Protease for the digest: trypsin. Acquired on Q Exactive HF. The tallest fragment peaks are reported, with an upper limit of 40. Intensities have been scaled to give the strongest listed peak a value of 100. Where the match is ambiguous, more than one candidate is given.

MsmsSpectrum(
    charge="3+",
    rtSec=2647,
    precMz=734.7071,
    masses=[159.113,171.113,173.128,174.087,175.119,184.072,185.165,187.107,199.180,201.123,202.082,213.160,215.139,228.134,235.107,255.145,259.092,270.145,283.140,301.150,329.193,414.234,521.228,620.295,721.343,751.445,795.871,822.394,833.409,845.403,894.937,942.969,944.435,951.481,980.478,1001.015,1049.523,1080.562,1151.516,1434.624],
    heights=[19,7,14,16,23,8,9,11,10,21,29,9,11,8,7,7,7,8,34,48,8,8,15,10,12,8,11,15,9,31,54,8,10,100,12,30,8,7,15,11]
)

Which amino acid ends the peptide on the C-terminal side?
R = arginine.

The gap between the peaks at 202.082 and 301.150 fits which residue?
Measured gap 99.068 versus residue mass 99.068: a match to valine (V).

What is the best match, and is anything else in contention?
1) NSVLVVRPADAEETTVC[+57.0215]WR, probability 99%

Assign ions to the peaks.
mz,ion
159.113,int(SV-CO)
173.128,int(TV-CO)
174.087,a2
175.119,y1
184.072,b2-H2O
185.165,int(VL-CO)
187.107,int(SV)
201.123,int(TV)
202.082,b2
213.160,int(VL)
259.092,int(EE)
283.140,b3-H2O
301.150,b3
414.234,b4
521.228,y3
620.295,y4
721.343,y5
751.445,b7-NH3
795.871,y13 2+
822.394,y6
845.403,y14 2+
894.937,y15 2+
942.969,y16-NH3 2+
951.481,y16 2+
1001.015,y17 2+
1151.516,y9
1434.624,y12

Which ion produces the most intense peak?
m/z 951.481 is identified as y16 2+, representing the last 16 residues (LVVRPADAEETTVCWR), charge 2+.

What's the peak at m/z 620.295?
m/z 620.295 corresponds to y4, i.e. the last 4 residues (VCWR), charge 1+.